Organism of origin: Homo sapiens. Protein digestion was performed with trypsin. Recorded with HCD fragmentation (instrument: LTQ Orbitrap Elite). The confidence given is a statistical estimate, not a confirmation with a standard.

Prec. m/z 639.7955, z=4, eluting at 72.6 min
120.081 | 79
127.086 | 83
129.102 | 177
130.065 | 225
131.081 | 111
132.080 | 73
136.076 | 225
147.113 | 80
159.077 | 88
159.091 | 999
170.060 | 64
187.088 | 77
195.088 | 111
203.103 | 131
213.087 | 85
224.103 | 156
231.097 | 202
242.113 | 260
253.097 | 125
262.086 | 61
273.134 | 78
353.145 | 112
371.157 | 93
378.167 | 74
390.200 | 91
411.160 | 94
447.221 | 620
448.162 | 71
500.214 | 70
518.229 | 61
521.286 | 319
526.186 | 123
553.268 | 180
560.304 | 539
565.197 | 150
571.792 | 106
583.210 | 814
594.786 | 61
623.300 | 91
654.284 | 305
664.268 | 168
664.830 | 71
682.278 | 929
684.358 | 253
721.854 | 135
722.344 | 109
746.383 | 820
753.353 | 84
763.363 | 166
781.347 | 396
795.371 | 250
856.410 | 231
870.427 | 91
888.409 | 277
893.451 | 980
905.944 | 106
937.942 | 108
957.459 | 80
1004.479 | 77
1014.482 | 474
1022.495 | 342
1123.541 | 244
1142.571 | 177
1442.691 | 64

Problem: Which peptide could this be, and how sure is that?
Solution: HGTDDGVVWM[Oxidation]NWKGSWYSMRK (99%)

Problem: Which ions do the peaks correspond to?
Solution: y1-18 = 129.102; internal GT-28 = 131.081; imm Y = 136.076; y1 = 147.113; internal GT = 159.077; imm W = 159.091; b2 = 195.088; internal M[Oxidation]N = 262.086; b4 = 411.160; internal WM[Oxidation]N = 448.162; y4 = 521.286; b5 = 526.186; b6-18 = 565.197; y9^2 = 571.792; b6 = 583.210; a7 = 654.284; b7-18 = 664.268; y10^2 = 664.830; b7 = 682.278; y11^2 = 721.854; a8 = 753.353; b8 = 781.347; y12^2 = 795.371; y13-64^2 = 856.410; y6 = 870.427; y13^2 = 888.409; y14-64^2 = 905.944; y14^2 = 937.942; y7 = 957.459; y8 = 1014.482; y9 = 1142.571; y11 = 1442.691

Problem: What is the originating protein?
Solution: Fibrinogen beta chain (FGB, P02675), residues 459 to 479.

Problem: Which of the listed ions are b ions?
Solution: b2, b4, b5, b6, b7 and b8.

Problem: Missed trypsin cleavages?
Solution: Yes: after K13 and R20 (2 in all).

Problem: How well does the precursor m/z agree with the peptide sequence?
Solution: Theory gives m/z 639.7941; the error is then +2.1 ppm.